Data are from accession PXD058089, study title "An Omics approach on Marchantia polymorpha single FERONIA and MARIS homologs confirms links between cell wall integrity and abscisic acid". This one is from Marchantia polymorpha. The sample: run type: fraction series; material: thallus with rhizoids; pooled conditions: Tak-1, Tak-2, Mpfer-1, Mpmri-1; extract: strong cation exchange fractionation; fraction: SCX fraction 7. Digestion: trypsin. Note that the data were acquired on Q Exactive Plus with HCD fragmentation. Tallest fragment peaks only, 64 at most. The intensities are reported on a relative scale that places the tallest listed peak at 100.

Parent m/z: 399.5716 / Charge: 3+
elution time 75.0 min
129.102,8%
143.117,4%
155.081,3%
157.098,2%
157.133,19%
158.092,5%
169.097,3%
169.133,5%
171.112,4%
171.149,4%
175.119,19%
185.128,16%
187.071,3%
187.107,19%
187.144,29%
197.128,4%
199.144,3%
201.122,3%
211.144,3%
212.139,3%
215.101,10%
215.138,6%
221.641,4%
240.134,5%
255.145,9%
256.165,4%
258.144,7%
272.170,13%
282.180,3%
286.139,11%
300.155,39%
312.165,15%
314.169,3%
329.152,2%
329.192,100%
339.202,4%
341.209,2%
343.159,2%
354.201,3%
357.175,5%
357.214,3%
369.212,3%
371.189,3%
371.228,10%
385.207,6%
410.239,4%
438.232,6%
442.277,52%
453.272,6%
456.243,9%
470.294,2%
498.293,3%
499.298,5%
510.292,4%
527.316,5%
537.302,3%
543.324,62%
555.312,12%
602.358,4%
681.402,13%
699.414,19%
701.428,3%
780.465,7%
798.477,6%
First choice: LADVVGVTLGPR 99%
Precursor error: +0.4 ppm
Matched intensity: 89%
Backbone bonds with an ion: 10 of 11
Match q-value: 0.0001
Neutral mass: 1195.693 Da
Peak assignments: 129.102 internal VG-CO, 143.117 internal LG-CO, 155.081 internal GP, 157.098 internal VG, 157.133 a2, 158.092 y1-NH3, 171.112 internal LG, 171.149 internal VV-CO, 175.119 y1, 185.128 b2, 187.071 internal AD, 187.107 internal DV-CO, 187.144 internal TL-CO, 197.128 internal TL-H2O, 199.144 internal VV, 201.122 internal VT, 215.101 internal DV, 215.138 internal TL, 221.641 y4++, 240.134 internal GVT-H2O, 255.145 y2-NH3, 256.165 internal VVG, 258.144 internal GVT, 272.170 y2, 286.139 internal ADV, 300.155 b3, 312.165 y3-NH3, 314.169 internal DVV, 329.192 y3, 341.209 y7-H2O++, 357.214 internal VGVT, 369.212 internal TLGP, 371.189 internal DVVG, 371.228 internal GVTL, 385.207 internal ADVV, 442.277 y4, 470.294 a5, 498.293 b5, 527.316 a6, 537.302 b6-H2O, 543.324 y5, 555.312 b6, 681.402 y7-H2O, 699.414 y7, 780.465 y8-H2O, 798.477 y8